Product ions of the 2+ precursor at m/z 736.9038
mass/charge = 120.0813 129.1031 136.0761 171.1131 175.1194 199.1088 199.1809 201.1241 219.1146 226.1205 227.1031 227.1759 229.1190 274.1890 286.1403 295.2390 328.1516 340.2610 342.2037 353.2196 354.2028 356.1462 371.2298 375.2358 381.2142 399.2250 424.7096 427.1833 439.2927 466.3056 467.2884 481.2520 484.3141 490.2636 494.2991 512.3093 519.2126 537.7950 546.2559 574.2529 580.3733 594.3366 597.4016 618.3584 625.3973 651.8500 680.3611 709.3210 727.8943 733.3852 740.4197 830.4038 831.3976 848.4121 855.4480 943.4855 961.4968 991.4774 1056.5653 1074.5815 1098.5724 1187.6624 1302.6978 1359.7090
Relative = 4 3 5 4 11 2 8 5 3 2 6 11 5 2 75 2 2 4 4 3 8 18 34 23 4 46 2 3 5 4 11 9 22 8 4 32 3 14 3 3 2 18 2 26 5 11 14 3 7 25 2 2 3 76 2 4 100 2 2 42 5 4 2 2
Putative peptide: LGDLLIDDKDTVR (confidence 0.99)
Modifications: none | Explained intensity: 87% | Source protein: 5'(3')-deoxyribonucleotidase, cytosolic type (NT5C, Q8TCD5) | Position in protein: 138-150 | Species: Homo sapiens | Precursor neutral mass: 1471.793 Da
Peaks accounted for: b2 = 171.1131, y1 = 175.1194, int(LL-CO) = 199.1809, int(TV) = 201.1241, int(LL) = 227.1759, int(DL) = 229.1190, y2 = 274.1890, b3 = 286.1403, int(LLI) = 340.2610, int(DLL) = 342.2037, a4 = 371.2298, y3 = 375.2358, b4-H2O = 381.2142, b4 = 399.2250, y7 2+ = 424.7096, y8 2+ = 481.2520, a5 = 484.3141, y4 = 490.2636, b5-H2O = 494.2991, b5 = 512.3093, y9 2+ = 537.7950, y10 2+ = 594.3366, a6 = 597.4016, y5 = 618.3584, b6 = 625.3973, y11 2+ = 651.8500, y12 2+ = 680.3611, precursor-H2O 2+ = 727.8943, y6 = 733.3852, b7 = 740.4197, y7-H2O = 830.4038, y7 = 848.4121, b8 = 855.4480, y8-H2O = 943.4855, y8 = 961.4968, y9-H2O = 1056.5653, y9 = 1074.5815, b10 = 1098.5724, y10 = 1187.6624, y11 = 1302.6978, y12 = 1359.7090

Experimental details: This one is from Homo sapiens. Fragmentation by HCD.